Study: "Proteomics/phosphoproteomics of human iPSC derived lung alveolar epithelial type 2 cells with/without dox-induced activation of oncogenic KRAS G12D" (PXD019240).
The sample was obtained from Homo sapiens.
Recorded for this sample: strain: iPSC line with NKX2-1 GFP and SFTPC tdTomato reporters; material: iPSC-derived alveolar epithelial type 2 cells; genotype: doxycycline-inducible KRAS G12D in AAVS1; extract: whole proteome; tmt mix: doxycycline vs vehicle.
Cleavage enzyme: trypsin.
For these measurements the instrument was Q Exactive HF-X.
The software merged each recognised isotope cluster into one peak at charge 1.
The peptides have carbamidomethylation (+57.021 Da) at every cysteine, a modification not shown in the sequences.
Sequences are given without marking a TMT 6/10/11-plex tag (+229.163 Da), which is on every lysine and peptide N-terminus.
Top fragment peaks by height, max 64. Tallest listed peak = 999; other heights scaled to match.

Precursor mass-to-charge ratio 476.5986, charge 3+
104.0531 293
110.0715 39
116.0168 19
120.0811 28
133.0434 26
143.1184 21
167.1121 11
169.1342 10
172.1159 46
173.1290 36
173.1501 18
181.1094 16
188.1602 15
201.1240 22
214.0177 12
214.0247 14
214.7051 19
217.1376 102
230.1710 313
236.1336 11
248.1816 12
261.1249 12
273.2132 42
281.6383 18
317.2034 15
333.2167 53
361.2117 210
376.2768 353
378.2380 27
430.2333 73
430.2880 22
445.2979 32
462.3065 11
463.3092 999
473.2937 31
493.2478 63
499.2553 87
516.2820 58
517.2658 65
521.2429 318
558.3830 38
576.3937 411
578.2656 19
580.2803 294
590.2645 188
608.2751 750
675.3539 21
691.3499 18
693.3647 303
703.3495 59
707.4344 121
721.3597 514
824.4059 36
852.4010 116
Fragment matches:
y1 +K 376.2768
y2 +S 463.3092
y3 +L 576.3937
y4 +M 707.4344
b1 +M 361.2117
b2 +C 521.2429
b3 +S 608.2751
b4 +L 721.3597
b5 +M 852.4010
y2-H2O 445.2979
y3-H2O 558.3830
b3-H2O 590.2645
b4-H2O 703.3495
a1 333.2167
a2 493.2478
a3 580.2803
a4 693.3647
a5 824.4059
int SL-CO 173.1290
int SL 201.1240
imm M 104.0531
imm C(cam) 133.0434
whole tag 230.1710
Likeliest peptide: MCSLMLSK (confidence 99%)
Bonds covered: 7 of 7 | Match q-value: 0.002 | From protein: Eukaryotic translation initiation factor 4 gamma 2 (EIF4G2, P78344) | Observed mass: 1426.774 Da